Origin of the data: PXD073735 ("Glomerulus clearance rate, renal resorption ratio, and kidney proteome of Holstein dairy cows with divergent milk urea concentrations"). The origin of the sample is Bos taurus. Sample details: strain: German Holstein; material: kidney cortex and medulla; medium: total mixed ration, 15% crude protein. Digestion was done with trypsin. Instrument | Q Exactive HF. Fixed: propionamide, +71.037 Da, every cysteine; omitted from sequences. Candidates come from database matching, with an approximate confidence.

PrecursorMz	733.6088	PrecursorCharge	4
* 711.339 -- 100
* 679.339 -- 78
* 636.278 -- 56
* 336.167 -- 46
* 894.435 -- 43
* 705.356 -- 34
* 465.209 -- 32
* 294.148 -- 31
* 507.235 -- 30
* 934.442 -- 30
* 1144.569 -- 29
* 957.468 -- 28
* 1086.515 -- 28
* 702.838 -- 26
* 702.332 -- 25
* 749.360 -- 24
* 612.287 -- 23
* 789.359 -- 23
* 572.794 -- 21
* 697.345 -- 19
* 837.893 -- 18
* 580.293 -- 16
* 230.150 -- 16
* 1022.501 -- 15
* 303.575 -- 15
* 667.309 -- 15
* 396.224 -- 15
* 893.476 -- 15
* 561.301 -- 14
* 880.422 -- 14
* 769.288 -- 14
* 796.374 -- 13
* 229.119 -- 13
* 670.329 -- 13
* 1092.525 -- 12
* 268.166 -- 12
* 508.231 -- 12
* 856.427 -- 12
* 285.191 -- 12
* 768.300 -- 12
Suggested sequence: AVEQASDHKQAPGEEPIPLGQLEASCR (90%)
Mass error: -4.5 ppm | Explained intensity: 30% | Species: Bos taurus | Order not shown by the fragments: A1-E15, P18-L19, G20-Q21, A24-R27
Peaks accounted for: 268.166 is int. PLG; 396.224 is int. PLGQ; 507.235 is y4+; 572.794 is y10++; 636.278 is y5+; 749.360 is y6+; 789.359 is b15++; 837.893 is b16++; 894.435 is b17++; 934.442 is y8+; 1144.569 is y10+